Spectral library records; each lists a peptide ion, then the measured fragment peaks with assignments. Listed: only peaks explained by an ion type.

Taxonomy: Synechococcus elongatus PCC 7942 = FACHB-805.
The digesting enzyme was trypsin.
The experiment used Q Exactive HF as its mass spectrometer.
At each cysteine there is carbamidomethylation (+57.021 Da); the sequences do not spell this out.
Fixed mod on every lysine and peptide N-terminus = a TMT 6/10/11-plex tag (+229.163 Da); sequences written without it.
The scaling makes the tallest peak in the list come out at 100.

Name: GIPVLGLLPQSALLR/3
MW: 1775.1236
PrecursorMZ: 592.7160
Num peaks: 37
143.118 5 internal LG-CO
158.093 4 y1-NH3
171.113 5 internal LG
175.119 29 y1
198.124 6 internal PQ-CO
226.119 22 internal PQ
230.170 12 tag ion
271.176 5 y2-NH3
272.161 5 internal SAL
287.192 11 b1
288.204 4 y2
295.140 3 internal PQS-H2O
313.150 8 internal PQS
367.234 3 internal PVLG
372.281 18 a2
384.188 9 internal PQSA
384.223 4 y7-NH3²⁺
392.737 11 y7²⁺
400.276 67 b2
472.324 5 y4
497.272 6 internal PQSAL
497.328 6 b3
559.356 19 y5
568.402 12 a4
596.397 64 b4
670.387 5 y6-NH3
681.486 4 a5
687.417 12 y6
709.481 15 b5
766.463 4 y7-H2O
766.503 86 b6
767.444 4 y7-NH3
784.468 100 y7
851.591 7 a7
879.587 19 b7
897.552 7 y8
1067.657 5 y10
Estimated confidence: 99%

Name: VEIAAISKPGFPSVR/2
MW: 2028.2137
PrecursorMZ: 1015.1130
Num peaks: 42
112.087 3 imm(R-NH3)
158.093 3 y1-NH3
175.119 29 y1
230.170 100 tag ion
274.187 3 y2
301.244 31 a1
329.239 35 b1
430.287 12 a2
441.246 7 y4-NH3
445.298 3 internal SK
458.281 68 b2
543.371 9 a3
571.365 24 b3
605.342 3 y5
614.407 3 a4
635.911 4 b8²⁺
642.403 27 b4
713.440 27 b5
742.388 4 y7-NH3
759.415 27 y7
786.480 5 b11²⁺
786.982 7 b11²⁺+i
826.524 11 b6
913.557 5 b7
1006.607 8 prec-NH3²⁺
1007.104 13 prec-NH3²⁺+i
1116.678 6 y8
1203.705 15 y9
1252.802 4 b8-H2O
1253.807 4 b8-H2O+i
1270.815 5 b8
1271.819 5 b8+i
1316.790 7 y10
1317.792 9 y10+i
1387.827 11 y11
1388.830 14 y11+i
1458.864 16 y12
1459.867 21 y12+i
1571.950 9 b11
1572.952 16 b11+i
1700.991 11 y14
1701.994 19 y14+i
Estimated confidence: 99%

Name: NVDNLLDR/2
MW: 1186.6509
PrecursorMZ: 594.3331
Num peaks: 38
112.087 10 imm(R-NH3)
157.109 2 y1-H2O
158.093 12 y1-NH3
175.119 100 y1
200.139 3 internal NL-CO
201.124 2 internal LD-CO
228.134 4 internal NL
229.118 3 internal LD
230.077 4 internal DN
230.170 35 tag ion
273.119 12 y2-NH3
290.146 5 y2
316.218 7 a1
329.146 3 internal VDN
341.218 2 internal NLL
343.161 3 internal DNL
344.213 22 b1
386.203 6 y3-NH3
403.230 5 y3
415.286 7 a2
443.282 11 b2
456.246 2 internal DNLL
516.314 4 y4
558.309 38 b3
585.329 2 prec-H2O²⁺
585.819 6 prec-NH3²⁺
613.330 7 y5-NH3
630.357 39 y5
644.356 3 a4
655.326 3 b4-NH3
672.352 45 b4
745.384 6 y6
757.441 10 a5
785.436 22 b5
844.453 6 y7
898.520 5 b6
996.524 2 b7-NH3
1013.543 8 b7
Estimated confidence: 99%

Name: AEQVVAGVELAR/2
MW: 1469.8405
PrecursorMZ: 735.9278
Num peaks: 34
112.087 10 imm(R-NH3)
157.097 9 internal GV
158.093 19 y1-NH3
175.119 87 y1
200.140 6 internal QV-CO
228.134 11 internal QV
229.130 13 y2-NH3
230.170 100 tag ion
258.109 6 internal EQ
273.212 20 a1
286.140 7 internal GVE
301.208 29 b1
342.214 8 y3-NH3
357.177 7 internal EQV
359.240 24 y3
402.256 14 a2
430.250 35 b2
530.314 8 a3
558.309 44 b3
629.382 10 a4
644.375 9 y6
657.377 46 b4
715.413 28 y7
726.924 6 prec-H2O²⁺
727.414 8 prec-NH3²⁺
756.446 32 b5
814.479 23 y8
827.482 19 b6
884.505 36 b7
913.542 17 y9
983.572 13 b8
1041.607 19 y10
1112.616 25 b9
1170.649 18 y11
Estimated confidence: 99%

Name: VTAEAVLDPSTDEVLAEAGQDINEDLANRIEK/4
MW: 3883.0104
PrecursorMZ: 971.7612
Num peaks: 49
157.097 5 internal PS-CO
157.134 5 internal LA-CO
167.082 8 internal PS-H2O
185.092 12 internal PS
185.129 9 internal LA
186.088 4 internal GQ
201.087 8 internal AE
201.124 5 internal LD-CO
213.160 4 internal VL
217.082 9 internal TD
229.119 8 internal LD
230.171 34 tag ion
245.077 12 internal DE
268.129 14 internal PST-H2O
286.140 4 internal PST
301.114 7 internal GQD
301.244 5 a1
329.239 15 b1
344.146 6 internal DEV
346.125 10 internal TDE
372.152 5 internal AGQD
376.276 23 y1
401.167 41 internal DPST
430.287 7 b2
501.324 10 b3
505.319 9 y2
530.210 33 internal PSTDE
536.838 25 y7²⁺
594.351 5 y8²⁺
618.403 7 y3
629.278 12 internal PSTDEV
630.366 32 b4
701.403 59 b5
715.894 8 y10²⁺
772.435 22 y11²⁺
800.472 59 b6
829.950 9 y12²⁺
893.979 6 y13²⁺
913.556 39 b7
922.490 33 y14²⁺
958.008 23 y15²⁺
1013.526 5 y16-H2O²⁺
1014.024 6 y16-NH3²⁺
1022.530 13 y16²⁺
1028.583 100 b8
1058.048 17 y17²⁺
1072.668 8 y7
1114.590 11 y18²⁺
1430.781 4 y10
Estimated confidence: 99%

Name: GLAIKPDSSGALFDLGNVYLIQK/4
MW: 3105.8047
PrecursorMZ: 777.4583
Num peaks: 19
120.081 46 imm(F)
136.076 48 imm(Y)
230.170 83 tag ion
376.276 100 y1
471.332 29 b5²⁺
487.308 13 y2-NH3
504.335 64 y2
577.371 27 b7²⁺
617.419 40 y3
692.913 15 b10²⁺
728.432 47 b11²⁺
730.503 22 y4
784.974 41 b12²⁺
858.510 11 b13²⁺
893.566 22 y5
916.022 66 b14²⁺
1001.075 9 b16²⁺
1001.577 12 b16²⁺+i
1058.097 13 b17²⁺
Estimated confidence: 99%